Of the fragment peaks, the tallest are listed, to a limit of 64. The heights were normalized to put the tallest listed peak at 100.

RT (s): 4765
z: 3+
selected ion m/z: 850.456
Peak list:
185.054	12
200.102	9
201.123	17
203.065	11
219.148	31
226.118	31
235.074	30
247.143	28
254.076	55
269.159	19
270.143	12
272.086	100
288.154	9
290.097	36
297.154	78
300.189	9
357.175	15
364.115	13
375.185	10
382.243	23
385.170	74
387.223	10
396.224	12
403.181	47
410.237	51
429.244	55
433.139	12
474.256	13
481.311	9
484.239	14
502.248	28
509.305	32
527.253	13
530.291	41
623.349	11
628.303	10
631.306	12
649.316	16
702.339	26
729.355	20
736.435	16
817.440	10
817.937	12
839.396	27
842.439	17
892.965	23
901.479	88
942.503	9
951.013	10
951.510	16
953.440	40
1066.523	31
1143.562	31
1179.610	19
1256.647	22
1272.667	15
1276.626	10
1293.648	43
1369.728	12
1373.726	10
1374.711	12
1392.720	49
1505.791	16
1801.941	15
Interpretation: DSSLVFVPAGAIVNLINHGDTPNAK [very likely]
Formula: C113H181N31O36 | Calculated mass: 2548.3286 Da | Intensity explained: 77% | Backbone bonds with an ion: 17 of 24 | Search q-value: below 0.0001 | From protein: SET domain-containing protein (PHATRDRAFT_42590, B7FNU8) | Neutral mass: 2548.346 Da | Stretches of unproven order: D1-S2, P8-A9, G10-A11, G19-D20, P22-K25
Interpreted peaks:
ion	m/z
y4+	429.244
y5+	530.291
y7+	702.339
y8+	839.396
y9+	953.440
y10+	1066.523
y11+	1179.610
y12+	1293.648
y13+	1392.720
y14+	1505.791
y16++	817.440
y18+	1801.941
y18++	901.479
y19++	951.013
b2+	203.065
b3+	290.097
b4+	403.181
b5+	502.248
b6+	649.316
y2-NH3+	201.123
y12-NH3+	1276.626
y13-H2O+	1374.711
y18-NH3++	892.965
y19-NH3++	942.503
b2-H2O+	185.054
b3-H2O+	272.086
b4-H2O+	385.170
b5-H2O+	484.239
b6-H2O+	631.306
a4+	375.185
a5+	474.256
internal AGA	200.102
internal VF-CO	219.148
internal PAG	226.118
internal VF	247.143
internal SSL-H2O	270.143
internal SSL	288.154
internal PAGA	297.154
internal SLV	300.189
internal SSLV	387.223
internal PAGAI	410.237
internal PAGAIV	509.305
y16++ 13C	817.937
y19++ 13C	951.510
Likely co-fragmented peptide: SM[Oxidation]ESISEVTAQLISDVITTHNEK [z=3] - b2+ 235.074, b3+ 364.115, y4+ 527.253, y5+ 628.303, y6+ 729.355, y7+ 842.439, y10+ 1143.562, y11+ 1256.647, y12+ 1369.728

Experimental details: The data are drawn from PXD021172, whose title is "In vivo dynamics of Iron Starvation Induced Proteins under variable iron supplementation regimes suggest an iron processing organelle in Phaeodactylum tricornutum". organism=Phaeodactylum tricornutum. Conditions of this sample: material: cells. Digestion was done with trypsin. The instrument in this experiment was Q Exactive Plus.